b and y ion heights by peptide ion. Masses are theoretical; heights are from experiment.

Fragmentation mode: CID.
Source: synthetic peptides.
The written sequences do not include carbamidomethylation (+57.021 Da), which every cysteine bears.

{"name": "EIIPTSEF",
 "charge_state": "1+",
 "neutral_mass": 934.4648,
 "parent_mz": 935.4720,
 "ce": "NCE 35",
 "m_z": [580.261, 770.393, 693.345, 641.350, 382.161, 554.318],
 "relInt": [1.00, 0.19, 0.12, 0.03, 0.02, 0.02],
 "annotation": ["y5", "b7", "y6", "b6", "y3", "b5"]}

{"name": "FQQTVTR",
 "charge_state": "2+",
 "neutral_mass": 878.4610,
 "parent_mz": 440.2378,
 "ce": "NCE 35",
 "m_z": [604.341, 276.167, 476.283, 404.193, 375.235, 175.119, 366.704, 505.241, 705.357, 732.400],
 "relInt": [1.00, 0.62, 0.23, 0.10, 0.07, 0.05, 0.05, 0.03, 0.02, 0.02],
 "annotation": ["y5", "y2", "y4", "b3", "y3", "y1", "y6^2+", "b4", "b6", "y6"]}

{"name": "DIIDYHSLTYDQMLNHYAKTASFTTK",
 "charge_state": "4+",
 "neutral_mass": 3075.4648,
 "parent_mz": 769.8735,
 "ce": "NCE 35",
 "m_z": [950.125, 912.431, 741.391, 819.734, 928.454, 684.849, 806.911, 870.941, 1009.986, 673.660, 708.323, 1060.510, 755.393, 1097.499, 1161.547, 580.963, 707.342, 732.836, 757.352, 1058.515, 1061.981, 1160.568, 654.346, 808.383, 1117.589, 229.118, 457.229, 538.277, 583.309, 619.305, 627.828, 798.356, 883.488, 954.525, 957.468, 1336.606, 342.202, 668.806, 732.002, 854.898, 1117.052],
 "relInt": [1.00, 0.42, 0.24, 0.18, 0.13, 0.09, 0.08, 0.08, 0.08, 0.07, 0.07, 0.07, 0.06, 0.05, 0.05, 0.04, 0.04, 0.04, 0.04, 0.04, 0.04, 0.04, 0.03, 0.03, 0.03, 0.02, 0.02, 0.02, 0.02, 0.02, 0.02, 0.02, 0.02, 0.02, 0.02, 0.02, 0.01, 0.01, 0.01, 0.01, 0.01],
 "annotation": ["y24^3+", "y23^3+", "y13^2+", "y21^3+", "y16^2+", "y12^2+", "y14^2+", "y15^2+", "y17^2+", "y17^3+", "b17^3+", "y18^2+", "y7", "b18^2+", "b19^2+", "y15^3+", "y18^3+", "b12^2+", "b6", "b9", "b17^2+", "y20^2+", "y6", "b20^3+", "y10", "b2", "b4", "y14^3+", "y5", "y16^3+", "y11^2+", "b13^2+", "y8", "y9", "b8", "b11", "b3", "b11^2+", "b18^3+", "b14^2+", "y19^2+"]}

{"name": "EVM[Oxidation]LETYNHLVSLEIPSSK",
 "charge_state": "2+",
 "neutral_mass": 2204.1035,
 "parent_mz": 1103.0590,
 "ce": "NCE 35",
 "m_z": [1787.888, 418.230, 860.472, 1345.646, 1674.804, 1072.625, 1587.838, 531.314, 959.541, 1323.727, 660.356, 1038.538, 1209.684, 1246.577, 1486.790, 773.440, 989.004, 1133.493, 1545.762, 915.486, 794.422, 1432.678, 1716.880, 1829.964, 618.280, 837.906, 858.944, 882.391, 1030.006],
 "relInt": [1.00, 0.71, 0.52, 0.43, 0.40, 0.31, 0.31, 0.26, 0.26, 0.24, 0.19, 0.19, 0.19, 0.19, 0.19, 0.12, 0.12, 0.12, 0.12, 0.10, 0.07, 0.07, 0.07, 0.05, 0.02, 0.02, 0.02, 0.02, 0.02],
 "annotation": ["b15", "y4", "y8", "b11", "b14", "y10", "y14", "y5", "y9", "y12", "y6", "y18^2+", "y11", "b10", "y13", "y7", "y17^2+", "b9", "b13", "y16^2+", "y14^2+", "b12", "y15", "y16", "b5", "b14^2+", "y15^2+", "b7", "b18^2+"]}

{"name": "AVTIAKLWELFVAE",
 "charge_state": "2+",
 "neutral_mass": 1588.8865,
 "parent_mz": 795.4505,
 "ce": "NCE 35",
 "m_z": [721.924, 686.405, 636.871, 1125.667, 1272.735, 707.361, 883.540, 1012.583, 1371.803, 465.234, 893.440, 578.318, 563.337, 697.461, 318.166, 584.377, 710.398, 759.932, 456.282, 603.332, 659.874, 1442.841, 385.245, 442.274, 567.813, 1006.524, 1134.619, 506.795, 1205.656],
 "relInt": [1.00, 0.71, 0.40, 0.39, 0.29, 0.27, 0.24, 0.23, 0.22, 0.16, 0.16, 0.13, 0.09, 0.09, 0.08, 0.08, 0.05, 0.05, 0.03, 0.03, 0.03, 0.03, 0.02, 0.02, 0.02, 0.02, 0.02, 0.01, 0.01],
 "annotation": ["b13^2+", "b12^2+", "b11^2+", "b10", "b11", "y6", "b8", "b9", "b12", "y4", "y7", "y5", "b10^2+", "b7", "y3", "b6", "y12^2+", "y13^2+", "b5", "y10^2+", "y11^2+", "b13", "b4", "b8^2+", "y9^2+", "y8", "y9", "b9^2+", "y10"]}

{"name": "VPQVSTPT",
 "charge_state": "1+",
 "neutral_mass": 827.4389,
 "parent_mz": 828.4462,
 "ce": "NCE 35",
 "m_z": [612.335, 325.187, 424.255, 729.378, 504.266, 511.287, 632.325, 709.388, 318.166],
 "relInt": [1.00, 0.40, 0.35, 0.28, 0.16, 0.13, 0.12, 0.10, 0.02],
 "annotation": ["b6", "b3", "b4", "y7", "y5", "b5", "y6", "b7", "y3"]}

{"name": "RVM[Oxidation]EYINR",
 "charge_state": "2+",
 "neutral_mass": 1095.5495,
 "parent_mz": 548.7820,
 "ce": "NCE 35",
 "m_z": [565.309, 532.255, 922.445, 808.402, 175.119, 695.318, 940.456, 841.387, 694.352, 402.246, 256.177, 403.212, 289.162, 421.197, 470.731, 348.163, 404.705],
 "relInt": [1.00, 0.70, 0.48, 0.38, 0.29, 0.27, 0.20, 0.14, 0.10, 0.07, 0.06, 0.06, 0.05, 0.04, 0.04, 0.02, 0.01],
 "annotation": ["y4", "b4", "b7", "b6", "y1", "b5", "y7", "y6", "y5", "y3", "b2", "b3", "y2", "y6^2+", "y7^2+", "b5^2+", "b6^2+"]}

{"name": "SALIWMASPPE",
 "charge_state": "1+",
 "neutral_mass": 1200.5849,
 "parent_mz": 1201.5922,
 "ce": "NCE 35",
 "m_z": [860.433, 773.401, 702.364, 957.486, 817.355, 342.166, 571.324, 631.276, 429.198, 1054.539, 1114.560, 500.235],
 "relInt": [1.00, 0.17, 0.12, 0.11, 0.08, 0.05, 0.04, 0.03, 0.02, 0.02, 0.02, 0.01],
 "annotation": ["b8", "b7", "b6", "b9", "y7", "y3", "b5", "y6", "y4", "b10", "y10", "y5"]}

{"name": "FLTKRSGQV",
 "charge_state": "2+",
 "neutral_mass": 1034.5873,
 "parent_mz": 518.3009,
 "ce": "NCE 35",
 "m_z": [775.442, 388.225, 444.767, 459.761, 674.394, 261.160, 546.299, 646.404, 362.207, 790.457, 395.732, 733.436, 337.701, 390.198, 888.526, 918.516],
 "relInt": [1.00, 0.81, 0.35, 0.30, 0.24, 0.21, 0.20, 0.10, 0.09, 0.05, 0.03, 0.03, 0.02, 0.02, 0.02, 0.01],
 "annotation": ["y7", "y7^2+", "y8^2+", "b8^2+", "y6", "b2", "y5", "b5", "b3", "b7", "b7^2+", "b6", "y6^2+", "y4", "y8", "b8"]}

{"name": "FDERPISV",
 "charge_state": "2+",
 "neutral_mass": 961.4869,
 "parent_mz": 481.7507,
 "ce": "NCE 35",
 "m_z": [423.211, 758.383, 700.399, 205.118, 845.415, 263.103, 548.246, 415.255, 571.356, 815.426, 379.695, 392.145, 286.182, 645.299, 323.153],
 "relInt": [1.00, 0.97, 0.69, 0.49, 0.39, 0.37, 0.28, 0.24, 0.19, 0.16, 0.08, 0.08, 0.03, 0.02, 0.01],
 "annotation": ["b7^2+", "b6", "y6", "y2", "b7", "b2", "b4", "y4", "y5", "y7", "b6^2+", "b3", "y5^2+", "b5", "b5^2+"]}